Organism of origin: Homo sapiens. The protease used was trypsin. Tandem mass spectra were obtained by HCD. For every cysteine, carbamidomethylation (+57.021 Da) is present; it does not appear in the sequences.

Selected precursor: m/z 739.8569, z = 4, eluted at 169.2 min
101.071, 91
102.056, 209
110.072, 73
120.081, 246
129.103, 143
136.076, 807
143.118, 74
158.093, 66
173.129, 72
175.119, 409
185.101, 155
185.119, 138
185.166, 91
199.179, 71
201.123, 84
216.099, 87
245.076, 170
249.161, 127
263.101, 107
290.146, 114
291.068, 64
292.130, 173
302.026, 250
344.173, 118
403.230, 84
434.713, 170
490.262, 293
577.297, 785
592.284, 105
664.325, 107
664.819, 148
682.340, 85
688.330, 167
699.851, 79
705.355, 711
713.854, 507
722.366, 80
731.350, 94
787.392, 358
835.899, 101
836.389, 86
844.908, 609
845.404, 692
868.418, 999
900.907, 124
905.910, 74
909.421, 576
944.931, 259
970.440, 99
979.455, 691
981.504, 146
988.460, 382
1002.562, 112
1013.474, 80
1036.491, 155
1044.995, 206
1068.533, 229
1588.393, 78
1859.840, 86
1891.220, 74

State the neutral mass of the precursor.
A neutral mass of 2955.398 Da follows from (m/z − 1.00728) × 4.

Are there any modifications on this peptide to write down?
Yes. To be listed: deamidation on N15.

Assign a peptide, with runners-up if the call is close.
KPLDYVQDHSSGVFN(deam)EASLYQSSIDR
Chance of being right: 0.95

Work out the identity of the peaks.
101.071 is imm(Q) | 102.056 is imm(E) | 110.072 is imm(H) | 120.081 is imm(F) | 136.076 is imm(Y) | 158.093 is y1-NH3 | 173.129 is SL-CO internal | 175.119 is y1 | 201.123 is SL internal | 216.099 is QS internal | 245.076 is N(deam)E internal | 263.101 is FN(deam) internal | 290.146 is y2 | 292.130 is YQ internal | 344.173 is y6-H2O++ | 403.230 is y3 | 434.713 is y7++ | 490.262 is y4 | 577.297 is y5 | 592.284 is b10++ | 664.325 is b12++ | 688.330 is y6-NH3 | 705.355 is y6 | 713.854 is b13++ | 787.392 is b14++ | 835.899 is b15-H2O++ | 836.389 is b15-NH3++ | 844.908 is b15++ | 845.404 is b15++ 13C | 868.418 is y7 | 900.907 is b16-NH3++ | 909.421 is b16++ | 944.931 is b17++ | 979.455 is b18-H2O++ | 981.504 is y8 | 988.460 is b18++ | 1036.491 is b19-NH3++ | 1044.995 is b19++ | 1068.533 is y9